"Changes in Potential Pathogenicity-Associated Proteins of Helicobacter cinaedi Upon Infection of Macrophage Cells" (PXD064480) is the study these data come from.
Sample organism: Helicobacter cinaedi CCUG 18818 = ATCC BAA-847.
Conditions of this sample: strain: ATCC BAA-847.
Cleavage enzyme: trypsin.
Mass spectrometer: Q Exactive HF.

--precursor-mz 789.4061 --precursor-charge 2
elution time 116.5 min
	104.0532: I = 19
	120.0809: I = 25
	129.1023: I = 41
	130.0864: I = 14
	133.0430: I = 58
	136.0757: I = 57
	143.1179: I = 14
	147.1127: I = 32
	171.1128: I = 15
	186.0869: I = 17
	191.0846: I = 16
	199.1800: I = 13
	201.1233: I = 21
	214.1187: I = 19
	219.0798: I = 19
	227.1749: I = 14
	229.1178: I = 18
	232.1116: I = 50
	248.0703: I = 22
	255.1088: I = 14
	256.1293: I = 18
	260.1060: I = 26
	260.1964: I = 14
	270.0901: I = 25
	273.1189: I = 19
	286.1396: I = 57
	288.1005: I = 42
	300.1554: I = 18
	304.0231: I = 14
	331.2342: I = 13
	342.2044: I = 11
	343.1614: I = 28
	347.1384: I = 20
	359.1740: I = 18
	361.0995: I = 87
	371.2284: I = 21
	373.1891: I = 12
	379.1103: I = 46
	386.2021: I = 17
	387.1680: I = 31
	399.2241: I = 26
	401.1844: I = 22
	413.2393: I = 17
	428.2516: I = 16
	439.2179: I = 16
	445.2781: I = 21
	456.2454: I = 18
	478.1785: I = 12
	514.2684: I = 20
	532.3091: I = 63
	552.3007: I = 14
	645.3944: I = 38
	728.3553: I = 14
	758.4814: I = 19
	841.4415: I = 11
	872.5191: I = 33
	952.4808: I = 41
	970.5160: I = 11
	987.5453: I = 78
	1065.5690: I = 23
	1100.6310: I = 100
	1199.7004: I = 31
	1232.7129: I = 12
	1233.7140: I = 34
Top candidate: MSC(+57.02)VLDNLLSNAIK (prob. 99%)
Mods: carbamidomethylation on C3; Precursor error: +1.5 ppm; Matched intensity: 64%; Cleavages seen: 12 of 13; From protein: histidine kinase (HCBAA847_1129, A0AAI8QG76); Protein positions: 307-320; Organism: Helicobacter cinaedi
Peaks accounted for:
immonium M	104.0532
y1-H2O	129.1023
y1-NH3	130.0864
immonium C(cam)	133.0430
y1	147.1127
int(NA)	186.0869
a2	191.0846
int(LL-CO)	199.1800
int(LS)	201.1233
b2	219.0798
int(LL)	227.1749
int(LD)	229.1178
int(C(+57.02)V-CO)	232.1116
int(SC(+57.02))	248.0703
int(SNA-H2O)	255.1088
int(C(+57.02)V)	260.1060
y2	260.1964
int(SNA)	273.1189
y3	331.2342
int(LDN)	343.1614
int(SC(+57.02)V)	347.1384
b3-H2O	361.0995
y7-NH3 2+	371.2284
int(C(+57.02)VL)	373.1891
b3	379.1103
int(LSNA)	386.2021
y4-NH3	428.2516
y4	445.2781
int(LDNL)	456.2454
b4	478.1785
y5	532.3091
y6	645.3944
y7	758.4814
y8	872.5191
y9-NH3	970.5160
y9	987.5453
y10	1100.6310
y11	1199.7004
Looks chimeric with: VADLILPTAMIYEK [z=2] - b2 171.1128, b3 286.1396, b4 399.2241, y3 439.2179, y4 552.3007, y8 952.4808, y9 1065.5690